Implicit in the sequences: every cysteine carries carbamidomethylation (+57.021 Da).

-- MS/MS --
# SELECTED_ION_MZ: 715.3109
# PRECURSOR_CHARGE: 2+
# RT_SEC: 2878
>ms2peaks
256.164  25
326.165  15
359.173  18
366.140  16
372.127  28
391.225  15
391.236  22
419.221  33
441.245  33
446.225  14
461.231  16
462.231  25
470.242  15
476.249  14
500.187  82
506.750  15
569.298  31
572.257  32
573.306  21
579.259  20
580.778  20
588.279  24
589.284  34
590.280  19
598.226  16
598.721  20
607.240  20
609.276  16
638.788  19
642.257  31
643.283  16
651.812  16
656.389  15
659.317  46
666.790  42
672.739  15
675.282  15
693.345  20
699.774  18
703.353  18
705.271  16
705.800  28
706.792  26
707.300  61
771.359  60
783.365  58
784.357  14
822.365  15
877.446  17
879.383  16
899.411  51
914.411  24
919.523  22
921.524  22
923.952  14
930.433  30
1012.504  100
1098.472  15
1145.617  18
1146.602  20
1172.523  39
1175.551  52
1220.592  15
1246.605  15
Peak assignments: 461.231 (y4); 589.284 (y5); 783.365 (y7); 930.433 (y8); 1172.523 (y10); 666.790 (y11++); 372.127 (b3); 500.187 (b4); 642.257 (b11++); 572.257 (y5-NH3); 598.226 (b10-NH3++); 706.792 (precursor-NH3++)
Best match: PCNQFGHQENAK
Confidence: 0.99
PTMs: only the fixed ones
Molecular formula: C59H88N20O20S
Theoretical neutral mass: 1428.6204 Da
Error: -9.2 ppm
Bond coverage: 8 of 11
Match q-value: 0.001
Peptide ends: one end was not made by the enzyme
Stretches of unproven order: G6-H7, E9-A11

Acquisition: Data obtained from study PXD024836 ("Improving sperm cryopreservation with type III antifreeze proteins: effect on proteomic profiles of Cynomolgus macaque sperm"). Sample details: organism: Macaca fascicularis; material: sperm. The proteins were cleaved with trypsin. These spectra were measured on timsTOF Pro.